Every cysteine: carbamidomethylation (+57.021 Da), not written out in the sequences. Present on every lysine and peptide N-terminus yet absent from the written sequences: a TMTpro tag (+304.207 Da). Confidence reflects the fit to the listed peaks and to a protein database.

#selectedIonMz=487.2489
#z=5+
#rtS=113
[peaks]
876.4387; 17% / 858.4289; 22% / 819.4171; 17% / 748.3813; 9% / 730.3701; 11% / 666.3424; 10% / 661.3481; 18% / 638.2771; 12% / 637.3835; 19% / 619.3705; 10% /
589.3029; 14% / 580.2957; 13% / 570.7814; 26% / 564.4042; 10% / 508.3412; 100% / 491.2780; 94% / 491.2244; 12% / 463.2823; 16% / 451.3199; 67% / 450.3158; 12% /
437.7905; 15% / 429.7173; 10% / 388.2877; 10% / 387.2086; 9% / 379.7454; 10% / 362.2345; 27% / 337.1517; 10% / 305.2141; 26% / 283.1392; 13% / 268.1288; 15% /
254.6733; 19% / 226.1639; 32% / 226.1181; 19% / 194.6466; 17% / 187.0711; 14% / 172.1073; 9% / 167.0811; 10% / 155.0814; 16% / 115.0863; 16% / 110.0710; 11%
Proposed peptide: GEP(ox)GSAGPQGPP(ox)GPSGEEGK
Estimated confidence: 65%
Other candidates: something else, 35%
Precursor neutral mass: 2431.208 Da
Peak assignments: 508.3412 (y2) | 491.2780 (b2) | 451.3199 (y1) | 226.1639 (y1++) | 362.2345 (b1) | 305.2141 (tag ion) | 858.4289 (b7-H2O) | 226.1181 (PQ internal) | 254.6733 (y2++) | 637.3835 (y3) | 661.3481 (b4) | 819.4171 (b6) | 876.4387 (b7) | 155.0814 (GP internal) | 463.2823 (a2) | 268.1288 (GPP(ox) internal) | 589.3029 (y9++) | 187.0711 (GE internal) | 580.2957 (y9-H2O++) | 283.1392 (GPQ internal) | 730.3701 (y12++) | 619.3705 (y3-H2O) | 666.3424 (y11++) | 748.3813 (b5)

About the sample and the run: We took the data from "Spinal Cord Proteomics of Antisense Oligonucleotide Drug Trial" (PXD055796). The sample originates from Homo sapiens. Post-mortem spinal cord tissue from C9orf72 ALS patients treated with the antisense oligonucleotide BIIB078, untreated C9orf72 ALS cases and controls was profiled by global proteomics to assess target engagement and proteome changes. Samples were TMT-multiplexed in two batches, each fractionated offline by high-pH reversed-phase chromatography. Experimental condition: run type: fraction series; material: spinal cord tissue; extract: high-pH reversed-phase peptide fraction; fraction: 43. The proteins underwent trypsin digestion. Acquisition details: instrument Orbitrap Astral, fragmentation HCD.